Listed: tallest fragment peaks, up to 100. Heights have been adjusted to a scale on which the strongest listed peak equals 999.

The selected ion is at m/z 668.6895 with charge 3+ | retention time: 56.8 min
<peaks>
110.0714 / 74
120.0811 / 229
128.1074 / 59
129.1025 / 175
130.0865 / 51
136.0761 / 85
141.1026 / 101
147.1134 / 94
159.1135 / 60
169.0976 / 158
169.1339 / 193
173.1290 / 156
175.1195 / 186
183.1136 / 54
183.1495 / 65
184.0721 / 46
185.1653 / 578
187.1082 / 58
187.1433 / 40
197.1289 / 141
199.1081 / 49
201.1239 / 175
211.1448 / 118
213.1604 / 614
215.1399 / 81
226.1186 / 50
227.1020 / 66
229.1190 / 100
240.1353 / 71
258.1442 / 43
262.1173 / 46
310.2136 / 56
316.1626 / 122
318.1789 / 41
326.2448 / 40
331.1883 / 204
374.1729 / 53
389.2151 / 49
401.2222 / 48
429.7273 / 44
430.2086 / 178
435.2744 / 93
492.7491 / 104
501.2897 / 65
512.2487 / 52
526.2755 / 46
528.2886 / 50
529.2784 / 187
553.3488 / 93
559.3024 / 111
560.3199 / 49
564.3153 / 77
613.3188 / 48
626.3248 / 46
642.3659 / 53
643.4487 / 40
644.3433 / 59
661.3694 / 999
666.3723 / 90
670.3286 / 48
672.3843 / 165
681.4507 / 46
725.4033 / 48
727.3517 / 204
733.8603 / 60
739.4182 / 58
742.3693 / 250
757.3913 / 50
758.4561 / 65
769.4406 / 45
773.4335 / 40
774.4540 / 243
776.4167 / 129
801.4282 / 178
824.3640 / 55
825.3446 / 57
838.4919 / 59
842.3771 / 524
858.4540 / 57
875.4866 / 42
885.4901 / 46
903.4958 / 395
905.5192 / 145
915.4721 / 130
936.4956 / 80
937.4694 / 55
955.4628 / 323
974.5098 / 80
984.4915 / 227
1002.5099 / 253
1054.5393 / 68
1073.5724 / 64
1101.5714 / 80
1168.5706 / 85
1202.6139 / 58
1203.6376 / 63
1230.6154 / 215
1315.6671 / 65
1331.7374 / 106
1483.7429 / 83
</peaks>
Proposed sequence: RPASFLEGGSVEIPEFLR, 99%
Modifications: none; Calculated monoisotopic mass: 2003.0476 Da; Intensity explained: 38%; Backbone bonds with an ion: 12 of 17; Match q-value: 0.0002; Residues whose order the peaks leave open: R1-F5, F16-L17
Peak assignments: Imm-F 120.0811, y1 175.1195, y5(2+) 331.1883, internal-PEF 374.1729, b7(2+) 401.2222, b8(2+) 429.7273, y3 435.2744, b10-H2O(2+) 492.7491, b5 559.3024, y4 564.3153, y5-NH3 644.3433, y5 661.3694, b6 672.3843, a7 773.4335, y6 774.4540, b7 801.4282, b8 858.4540, y7-H2O 885.4901, y7 903.4958, b9 915.4721, a10 974.5098, b10-H2O 984.4915, b10 1002.5099, a11 1073.5724, b11 1101.5714, a12 1202.6139, y11 1203.6376, b12 1230.6154, y12-NH3 1315.6671

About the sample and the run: The proteins were cleaved with trypsin. Ions fragmented via HCD.